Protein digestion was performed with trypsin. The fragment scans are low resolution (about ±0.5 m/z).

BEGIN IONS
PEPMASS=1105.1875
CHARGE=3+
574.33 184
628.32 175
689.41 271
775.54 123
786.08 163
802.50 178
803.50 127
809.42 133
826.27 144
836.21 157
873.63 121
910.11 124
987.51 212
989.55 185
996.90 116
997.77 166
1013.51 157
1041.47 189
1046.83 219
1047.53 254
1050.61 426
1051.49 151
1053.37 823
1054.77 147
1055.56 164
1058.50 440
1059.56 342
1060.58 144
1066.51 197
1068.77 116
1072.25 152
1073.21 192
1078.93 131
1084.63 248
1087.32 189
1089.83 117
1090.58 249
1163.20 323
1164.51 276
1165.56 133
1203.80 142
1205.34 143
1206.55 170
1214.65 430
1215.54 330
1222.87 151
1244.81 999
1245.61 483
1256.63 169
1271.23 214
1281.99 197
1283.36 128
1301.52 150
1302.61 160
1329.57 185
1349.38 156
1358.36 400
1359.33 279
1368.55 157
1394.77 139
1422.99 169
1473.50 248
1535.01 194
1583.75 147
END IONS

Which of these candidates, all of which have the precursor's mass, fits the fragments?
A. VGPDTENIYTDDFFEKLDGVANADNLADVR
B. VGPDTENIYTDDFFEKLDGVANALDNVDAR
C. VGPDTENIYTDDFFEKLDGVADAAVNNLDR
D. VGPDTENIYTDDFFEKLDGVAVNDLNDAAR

VGPDTENIYTDDFFEKLDGVANALDNVDAR, option B.

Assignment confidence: 0.99
Marked peaks:
1244.81 y22++
1053.37 y28+++
1058.50 y10+
1214.65 y12+
1050.61 b18++
1358.36 y24++
1059.56 y10+ M+1
1215.54 y12+ M+1
1163.20 y21++
689.41 y6+
1090.58 b10+
1473.50 y26++
987.51 y9+
1535.01 b28++
1041.47 b18-H2O++ or y10-NH3+
989.55 b9+
1329.57 y13+
574.33 y5+
802.50 y7+
1256.63 b23++
1422.99 y25++
997.77 y18++
786.08 y15++
1302.61 b12-H2O+
809.42 b8-NH3+
1078.93 b19++